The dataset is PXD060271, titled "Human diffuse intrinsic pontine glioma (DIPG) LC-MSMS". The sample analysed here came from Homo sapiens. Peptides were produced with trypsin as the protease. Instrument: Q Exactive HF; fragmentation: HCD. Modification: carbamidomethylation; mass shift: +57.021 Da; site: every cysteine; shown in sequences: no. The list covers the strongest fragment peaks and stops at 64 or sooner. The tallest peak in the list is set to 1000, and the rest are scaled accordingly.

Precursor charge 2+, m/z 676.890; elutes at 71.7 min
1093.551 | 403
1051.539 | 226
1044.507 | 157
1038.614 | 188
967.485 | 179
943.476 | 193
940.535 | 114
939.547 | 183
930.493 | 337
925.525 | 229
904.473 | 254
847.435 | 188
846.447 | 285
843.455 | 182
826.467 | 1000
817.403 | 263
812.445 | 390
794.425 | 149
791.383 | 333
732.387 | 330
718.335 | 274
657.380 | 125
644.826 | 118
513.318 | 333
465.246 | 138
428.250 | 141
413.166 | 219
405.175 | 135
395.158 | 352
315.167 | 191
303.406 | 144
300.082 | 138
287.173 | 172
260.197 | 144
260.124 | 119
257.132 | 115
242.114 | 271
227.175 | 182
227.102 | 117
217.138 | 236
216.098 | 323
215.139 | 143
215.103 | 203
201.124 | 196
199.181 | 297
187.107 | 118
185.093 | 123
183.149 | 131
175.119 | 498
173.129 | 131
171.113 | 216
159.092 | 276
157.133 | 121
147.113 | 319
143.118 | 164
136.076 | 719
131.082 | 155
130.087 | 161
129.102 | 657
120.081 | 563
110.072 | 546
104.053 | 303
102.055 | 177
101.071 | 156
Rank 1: TGGVLLHPIFGGGK
Reliability: very likely
Formula: C63H101N17O16; Intensity explained: 27%; Protein: Transcription initiation factor TFIID subunit 2 (TAF2, Q6P1X5); Position in protein: 409-422; Protein's organism: Homo sapiens; Precursor neutral mass: 1351.765 Da; Order taken from the database: T1-G3, H7-I9, F10-G13
What each peak is: imm H = 110.07; imm F = 120.08; y1-H2O = 129.10; y1-NH3 = 130.09; a2 = 131.08; y1 = 147.11; y2-NH3 = 187.11; b3 = 216.10; a4 = 287.17; b4 = 315.17; b5 = 428.25; y5 = 465.25; y8 = 812.45; y9 = 925.53; y10 = 1038.61